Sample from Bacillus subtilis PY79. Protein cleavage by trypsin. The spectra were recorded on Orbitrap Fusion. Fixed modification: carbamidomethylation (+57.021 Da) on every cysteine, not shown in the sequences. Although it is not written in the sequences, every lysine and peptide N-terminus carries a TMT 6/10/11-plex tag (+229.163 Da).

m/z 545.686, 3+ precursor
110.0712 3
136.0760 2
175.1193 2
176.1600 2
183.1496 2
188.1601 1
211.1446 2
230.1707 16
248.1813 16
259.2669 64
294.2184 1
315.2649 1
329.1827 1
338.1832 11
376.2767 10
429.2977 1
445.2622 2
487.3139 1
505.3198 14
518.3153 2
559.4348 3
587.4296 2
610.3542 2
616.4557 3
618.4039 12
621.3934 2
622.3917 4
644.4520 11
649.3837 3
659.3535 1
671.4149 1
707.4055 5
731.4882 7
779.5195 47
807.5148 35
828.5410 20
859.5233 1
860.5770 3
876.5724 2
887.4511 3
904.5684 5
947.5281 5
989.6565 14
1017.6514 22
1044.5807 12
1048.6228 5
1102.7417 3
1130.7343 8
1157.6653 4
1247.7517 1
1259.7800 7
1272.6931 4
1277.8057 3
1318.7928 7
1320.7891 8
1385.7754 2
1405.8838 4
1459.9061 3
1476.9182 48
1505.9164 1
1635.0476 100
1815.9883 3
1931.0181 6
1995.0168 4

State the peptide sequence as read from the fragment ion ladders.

Taking the precursor at m/z 545.686 with its charge of 3+, we get a neutral mass of 1634.036 Da.

y ladder (C-terminus first), start = water + proton (19.018):
y1 376.2767: +357.2589 = K(+229.16)
y2 505.3198: +129.0431 = E
y3 618.4039: +113.0841 = L/I
y4 731.4882: +113.0843 = L/I
y5 828.5410: +97.0528 = P
y7 1048.6228: +220.0818 = a gap that may be G + Y (this step gives no order)
Interval from the last y ion to the full peptide (MH+): 586.42 = K(+229.16) with the terminal +229.16

Start at 1.007 (a proton) and follow the b series from the N-terminus:
b1 587.4296: +586.4223 = K(+229.16) with the terminal +229.16
b2 644.4520: +57.0224 = G
b3 807.5148: +163.0628 = Y
b4 904.5684: +97.0536 = P
b5 1017.6514: +113.0830 = L/I
b6 1130.7343: +113.0829 = L/I
b7 1259.7800: +129.0457 = E
Last b ion to MH+ minus water: 357.25 = K(+229.16)

This spectrum was matched to KGYPLIEK, which has a computed mass of 1634.038 Da. The ladders do not distinguish L from I.

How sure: 99%
Labelled peaks: 1635.0476 precursor; 779.5195 a3; 807.5148 b3; 1017.6514 b5; 828.5410 y5; 230.1707 intact tag; 989.6565 a5; 505.3198 y2; 618.4039 y3; 644.4520 b2; 376.2767 y1; 1130.7343 b6; 1259.7800 b7; 731.4882 y4; 904.5684 b4; 1048.6228 y7; 559.4348 a1; 1102.7417 a6; 616.4557 a2; 587.4296 b1; 621.3934 b7-H2O++; 876.5724 a4; 136.0760 Imm-Y; 294.2184 b1++; 487.3139 y2-H2O